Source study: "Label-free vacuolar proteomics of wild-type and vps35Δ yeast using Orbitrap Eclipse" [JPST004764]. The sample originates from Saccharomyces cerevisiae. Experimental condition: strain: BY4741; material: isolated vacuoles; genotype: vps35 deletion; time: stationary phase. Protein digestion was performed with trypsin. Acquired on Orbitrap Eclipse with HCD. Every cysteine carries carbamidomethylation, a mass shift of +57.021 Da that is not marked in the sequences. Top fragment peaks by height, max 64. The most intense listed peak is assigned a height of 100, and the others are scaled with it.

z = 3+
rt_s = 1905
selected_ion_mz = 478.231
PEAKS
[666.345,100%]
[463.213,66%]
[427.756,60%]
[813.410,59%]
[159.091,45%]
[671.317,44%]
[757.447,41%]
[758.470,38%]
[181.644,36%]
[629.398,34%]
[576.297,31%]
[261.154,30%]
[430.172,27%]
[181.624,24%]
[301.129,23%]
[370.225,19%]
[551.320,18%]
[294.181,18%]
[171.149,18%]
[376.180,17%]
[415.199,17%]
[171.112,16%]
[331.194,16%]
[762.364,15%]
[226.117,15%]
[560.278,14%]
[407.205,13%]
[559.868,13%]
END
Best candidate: YHELQWISDNK
Estimated confidence: 99%
Modified residues: none
Chemical formula: C65H93N17O20
Calculated monoisotopic mass: 1431.6783 Da
Bond coverage: 7 of 10
Protein match: Dipeptidyl aminopeptidase B (DAP2, P18962)
Position in protein: 86-96
Taxon: Saccharomyces cerevisiae
Neutral mass: 1431.671 Da
Stretches of unproven order: Y1-H2, L4-Q5, N10-K11
Matched peaks:
261.154 → y(2)
376.180 → y(3)
463.213 → y(4)
576.297 → y(5)
762.364 → y(6)
301.129 → b(2)
430.172 → b(3)
671.317 → b(5)
159.091 → imm W